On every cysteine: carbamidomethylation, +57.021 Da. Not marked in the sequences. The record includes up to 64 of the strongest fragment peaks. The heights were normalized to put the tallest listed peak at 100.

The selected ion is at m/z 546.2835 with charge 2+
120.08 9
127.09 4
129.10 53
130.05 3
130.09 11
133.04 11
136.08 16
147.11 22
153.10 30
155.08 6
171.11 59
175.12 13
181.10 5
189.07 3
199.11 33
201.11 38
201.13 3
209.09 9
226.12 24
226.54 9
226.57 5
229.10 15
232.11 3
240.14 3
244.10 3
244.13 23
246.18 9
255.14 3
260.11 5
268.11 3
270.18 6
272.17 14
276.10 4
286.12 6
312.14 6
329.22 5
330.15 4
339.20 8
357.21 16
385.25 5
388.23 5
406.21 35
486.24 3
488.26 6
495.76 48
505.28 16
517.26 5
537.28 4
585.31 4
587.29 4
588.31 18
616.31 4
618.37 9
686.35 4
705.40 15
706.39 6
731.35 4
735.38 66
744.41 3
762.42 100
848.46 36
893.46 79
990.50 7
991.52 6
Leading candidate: TPMGSLVCVK
Certainty: very strong
Modified residues: only the fixed ones
Monoisotopic mass: 1090.5515 Da
Precursor mass error: +0.9 ppm
Matched intensity: 63%
Source protein: M42 family peptidase (CBS1_04255, A0ABX5QRF8)
Position in protein: 48-57
Species: Fervidobacterium changbaicum
Order not fixed by the main ion series: none
Fragment ions:
120.08 9 n/a
127.09 4 n/a
129.10 53 y1-H2O
130.05 3 n/a
130.09 11 y1-NH3
133.04 11 immonium C(cam)
136.08 16 n/a
147.11 22 y1
153.10 30 n/a
155.08 6 n/a
171.11 59 a2
175.12 13 n/a
181.10 5 b2-H2O
189.07 3 internal MG
199.11 33 b2
201.11 38 internal PM-CO
201.13 3 n/a
209.09 9 n/a
226.12 24 n/a
226.54 9 n/a
226.57 5 n/a
229.10 15 internal PM
232.11 3 internal VC-CO
240.14 3 n/a
244.10 3 n/a
244.13 23 n/a
246.18 9 y2
255.14 3 n/a
260.11 5 internal VC
268.11 3 n/a
270.18 6 n/a
272.17 14 n/a
276.10 4 internal MGS
286.12 6 internal PMG
312.14 6 b3-H2O
329.22 5 n/a
330.15 4 b3
339.20 8 n/a
357.21 16 internal GSLV
385.25 5 n/a
388.23 5 n/a
406.21 35 y3
486.24 3 internal PMGSL
488.26 6 n/a
495.76 48 y9++
505.28 16 y4
517.26 5 n/a
537.28 4 parent-H2O++
585.31 4 internal PMGSLV
587.29 4 b6
588.31 18 n/a
616.31 4 n/a
618.37 9 y5
686.35 4 n/a
705.40 15 y6
706.39 6 n/a
731.35 4 n/a
735.38 66 n/a
744.41 3 y7-H2O
762.42 100 y7
848.46 36 n/a
893.46 79 y8
990.50 7 y9
991.52 6 n/a

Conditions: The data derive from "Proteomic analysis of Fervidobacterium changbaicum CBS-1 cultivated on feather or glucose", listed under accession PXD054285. The biological source of the sample is Fervidobacterium changbaicum. Recorded for this sample: strain: CBS-1; genome: CP026721. The sample was digested using trypsin. For these measurements the instrument was Orbitrap Exploris 480.